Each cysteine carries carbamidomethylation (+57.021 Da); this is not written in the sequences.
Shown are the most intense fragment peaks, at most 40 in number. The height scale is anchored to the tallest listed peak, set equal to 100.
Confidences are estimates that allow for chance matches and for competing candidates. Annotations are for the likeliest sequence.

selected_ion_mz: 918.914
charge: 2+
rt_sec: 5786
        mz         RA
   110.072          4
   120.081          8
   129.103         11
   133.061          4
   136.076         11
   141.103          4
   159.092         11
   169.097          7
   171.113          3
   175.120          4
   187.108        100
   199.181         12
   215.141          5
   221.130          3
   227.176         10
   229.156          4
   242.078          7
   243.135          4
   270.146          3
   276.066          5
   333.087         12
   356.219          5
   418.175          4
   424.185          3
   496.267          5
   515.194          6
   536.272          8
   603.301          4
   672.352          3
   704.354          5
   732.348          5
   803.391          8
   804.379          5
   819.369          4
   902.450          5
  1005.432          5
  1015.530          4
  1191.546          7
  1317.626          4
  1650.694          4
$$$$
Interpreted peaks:
187.108  y2+ +PA
1191.546  y11+
276.066  b2+ +DC
333.087  b3+ +G
169.097  y2-H2O+
515.194  b5-H2O+
171.113  int(GL)
418.175  int(CGLS)
110.072  Imm-H
159.092  Imm-W
Matches:
#1 DCGLSLPGPHVDESWPA	70%
#2 other	30%

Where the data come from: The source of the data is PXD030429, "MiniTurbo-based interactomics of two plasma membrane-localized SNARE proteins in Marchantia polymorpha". organism=Marchantia polymorpha. The proteins underwent trypsin digestion. For these measurements the instrument was Q Exactive and fragmentation was done by HCD.